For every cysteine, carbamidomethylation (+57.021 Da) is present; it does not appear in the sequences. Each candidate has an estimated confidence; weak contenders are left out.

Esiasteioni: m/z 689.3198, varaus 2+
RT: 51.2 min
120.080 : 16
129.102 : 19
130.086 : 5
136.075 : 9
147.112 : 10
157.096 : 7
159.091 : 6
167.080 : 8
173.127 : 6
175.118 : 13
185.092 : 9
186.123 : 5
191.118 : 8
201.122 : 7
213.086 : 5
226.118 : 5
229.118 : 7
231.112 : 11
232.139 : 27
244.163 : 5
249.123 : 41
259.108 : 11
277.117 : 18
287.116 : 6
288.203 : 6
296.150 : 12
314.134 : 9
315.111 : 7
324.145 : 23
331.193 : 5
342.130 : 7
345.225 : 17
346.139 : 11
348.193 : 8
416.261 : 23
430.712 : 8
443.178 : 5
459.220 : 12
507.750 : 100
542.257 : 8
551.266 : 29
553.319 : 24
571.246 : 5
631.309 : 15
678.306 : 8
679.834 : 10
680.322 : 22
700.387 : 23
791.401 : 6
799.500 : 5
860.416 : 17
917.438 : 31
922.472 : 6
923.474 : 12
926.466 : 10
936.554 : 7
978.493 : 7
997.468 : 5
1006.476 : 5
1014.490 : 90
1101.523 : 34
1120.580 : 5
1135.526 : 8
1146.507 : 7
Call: EFSPGCFHAIGR (near certain)
Modified residues: only the fixed ones
Calculated monoisotopic mass: 1376.6296 Da
Precursor error: -3.3 ppm
Matched intensity: 65%
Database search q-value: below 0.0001
From protein: Toll-like receptor 3 (TLR3, O15455)
Location: 211-222
Taxon: Homo sapiens
Observed mass: 1376.625 Da
Marked peaks:
- 175.118: y1
- 232.139: y2
- 345.225: y3
- 416.261: y4
- 553.319: y5
- 700.387: y6
- 860.416: y7
- 430.712: y7^2
- 917.438: y8
- 459.220: y8^2
- 1014.490: y9
- 507.750: y9^2
- 1101.523: y10
- 551.266: y10^2
- 277.117: b2
- 1146.507: b10
- 997.468: y9-17
- 542.257: y10-18^2
- 259.108: b2-18
- 346.139: b3-18
- 249.123: a2
- 157.096: SP-28 internal
- 167.080: SP-18 internal
- 185.092: SP internal
- 315.111: PGC internal
- 120.080: immonium F

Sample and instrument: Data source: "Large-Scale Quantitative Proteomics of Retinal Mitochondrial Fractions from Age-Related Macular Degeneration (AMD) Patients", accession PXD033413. Sample: Homo sapiens. Conditions of this sample: material: retinal pigment epithelium, organelle-enriched fraction; clinical group: no AMD (Minnesota Grading System stage 1). Enzymatic digestion was performed using trypsin. Which instrument? Orbitrap Fusion Lumos.